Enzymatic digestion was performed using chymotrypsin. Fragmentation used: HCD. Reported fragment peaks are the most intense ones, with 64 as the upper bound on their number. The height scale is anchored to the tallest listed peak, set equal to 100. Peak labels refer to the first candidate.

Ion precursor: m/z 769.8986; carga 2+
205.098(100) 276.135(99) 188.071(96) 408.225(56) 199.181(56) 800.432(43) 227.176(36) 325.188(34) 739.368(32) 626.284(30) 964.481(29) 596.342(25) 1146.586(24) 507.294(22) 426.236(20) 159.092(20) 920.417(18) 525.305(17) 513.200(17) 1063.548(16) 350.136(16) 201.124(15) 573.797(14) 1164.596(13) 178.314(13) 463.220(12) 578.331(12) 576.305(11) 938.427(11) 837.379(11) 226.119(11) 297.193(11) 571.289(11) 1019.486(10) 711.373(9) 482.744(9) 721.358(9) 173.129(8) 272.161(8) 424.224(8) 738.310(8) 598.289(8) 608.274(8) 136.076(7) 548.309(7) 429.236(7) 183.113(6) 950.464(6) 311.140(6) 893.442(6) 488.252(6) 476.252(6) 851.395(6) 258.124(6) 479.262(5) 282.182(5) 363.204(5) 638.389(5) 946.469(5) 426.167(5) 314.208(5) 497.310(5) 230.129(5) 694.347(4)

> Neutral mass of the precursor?
1537.783 Da, where the mass equals 2 times (m/z − 1.00728).

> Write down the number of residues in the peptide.
14 residues.

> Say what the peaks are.
205.10 = y1 +W, 276.14 = y2 +A, 476.25 = y4 +TV, 800.43 = y8, 227.18 = b2 +LI, 314.21 = b3 +S, 429.24 = b4 +D, 576.31 = b5 +F, 739.37 = b6 +Y, 893.44 = b8 +PG, 964.48 = b9 +A, 1063.55 = b10 +V, 1164.60 = b11 +T, 258.12 = y2-H2O, 721.36 = b6-H2O, 946.47 = b9-H2O, 1146.59 = b11-H2O, 199.18 = a2, 548.31 = a5, 711.37 = a6, 173.13 = internal IS-CO, 183.11 = internal IS-H2O, 201.12 = internal IS, 226.12 = internal PGA, 272.16 = internal AVT, 311.14 = internal FY, 325.19 = internal PGAV, 350.14 = internal SDF, 426.17 = internal DFY, 426.24 = internal PGAVT, 463.22 = internal ISDF, 513.20 = internal SDFY, 525.31 = internal PGAVTV, 136.08 = imm(Y), 159.09 = imm(W)

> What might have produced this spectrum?
LISDFYPGAVTVAW
How sure: almost certain

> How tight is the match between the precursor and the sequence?
Expected m/z 769.8981; deviation +0.6 ppm.